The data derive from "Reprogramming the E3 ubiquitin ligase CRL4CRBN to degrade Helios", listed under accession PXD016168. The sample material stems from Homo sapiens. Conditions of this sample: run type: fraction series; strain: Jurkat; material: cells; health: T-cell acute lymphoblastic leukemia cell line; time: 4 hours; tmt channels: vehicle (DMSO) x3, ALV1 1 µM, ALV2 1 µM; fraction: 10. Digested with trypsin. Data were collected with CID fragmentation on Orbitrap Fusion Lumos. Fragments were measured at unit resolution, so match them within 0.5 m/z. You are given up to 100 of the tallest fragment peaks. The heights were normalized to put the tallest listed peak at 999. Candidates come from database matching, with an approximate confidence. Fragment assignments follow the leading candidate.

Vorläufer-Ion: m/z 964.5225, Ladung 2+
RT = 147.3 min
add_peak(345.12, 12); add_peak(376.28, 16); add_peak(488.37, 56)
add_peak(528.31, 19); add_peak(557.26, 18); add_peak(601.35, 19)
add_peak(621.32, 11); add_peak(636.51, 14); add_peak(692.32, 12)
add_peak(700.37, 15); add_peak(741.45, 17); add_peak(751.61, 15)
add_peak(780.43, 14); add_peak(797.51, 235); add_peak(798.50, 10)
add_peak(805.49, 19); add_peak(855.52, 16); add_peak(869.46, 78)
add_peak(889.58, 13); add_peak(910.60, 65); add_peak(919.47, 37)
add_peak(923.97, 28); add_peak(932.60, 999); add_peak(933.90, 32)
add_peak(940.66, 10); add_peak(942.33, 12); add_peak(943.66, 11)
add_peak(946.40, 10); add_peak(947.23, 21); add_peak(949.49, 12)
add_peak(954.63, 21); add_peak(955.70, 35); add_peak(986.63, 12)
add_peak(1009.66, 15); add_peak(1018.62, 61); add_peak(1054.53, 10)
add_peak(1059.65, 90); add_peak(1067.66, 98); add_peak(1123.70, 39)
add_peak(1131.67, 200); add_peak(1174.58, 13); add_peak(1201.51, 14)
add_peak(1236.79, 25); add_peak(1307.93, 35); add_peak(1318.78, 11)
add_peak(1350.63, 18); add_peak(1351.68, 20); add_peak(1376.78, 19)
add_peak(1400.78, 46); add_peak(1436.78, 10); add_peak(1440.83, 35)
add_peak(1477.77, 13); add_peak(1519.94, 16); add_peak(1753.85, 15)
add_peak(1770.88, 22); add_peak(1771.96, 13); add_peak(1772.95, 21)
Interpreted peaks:
| m/z | ion |
|---|---|
| 488.37 | y4 |
| 797.51 | y7 |
| 910.60 | y8 |
| 1123.70 | y10 |
| 1236.79 | y11 |
| 919.47 | b6 |
| 1018.62 | b7 |
| 1131.67 | b8 |
| 1440.83 | b11 |
| 955.70 | prec-H2O^2 |
| 798.50 | y7 isotope |
Peptide: [TMT6plex]-DM[Oxidation]EALNVLPPDVLTR (confidence 0.99)
Chemical formula: C81[13C]4H143N20[15N]O27S; Calculated mass: 1927.0288 Da; Error: +0.9 ppm; Matched intensity: 29%; Cleavages seen: 6 of 14; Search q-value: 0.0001; Neutral mass: 1927.030 Da